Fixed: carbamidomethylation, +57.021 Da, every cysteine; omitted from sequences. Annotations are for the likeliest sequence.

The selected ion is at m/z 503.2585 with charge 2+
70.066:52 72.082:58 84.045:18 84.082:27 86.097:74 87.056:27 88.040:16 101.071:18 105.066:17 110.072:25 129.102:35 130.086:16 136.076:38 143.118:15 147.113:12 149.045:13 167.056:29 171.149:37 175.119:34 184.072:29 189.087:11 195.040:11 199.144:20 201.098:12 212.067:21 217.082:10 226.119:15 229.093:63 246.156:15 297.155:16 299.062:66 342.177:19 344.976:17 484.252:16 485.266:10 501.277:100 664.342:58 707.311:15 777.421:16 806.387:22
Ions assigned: y_1 175.119, y_4 501.277, y_5 664.342, y_6 777.421, b_2 229.093, b_3 342.177, y_4-17 484.252, b_2-17 212.067, a_1 87.056, a_2 201.098, internal PQ 226.119, imm P 70.066, imm Q-17 84.045, imm L/I 86.097, imm Q 101.071, imm Y 136.076
Peptide matches:
1. NNIYPQTR - 95%
Modifications: none | Elemental formula: C43H68N14O14 | Precursor mass error: -1.5 ppm | Matched intensity: 52% | Observed mass: 1004.502 Da | Residues whose order the peaks leave open: P5-T7

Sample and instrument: Enzyme: trypsin. Instrument used: Q Exactive. Fragmentation used: HCD.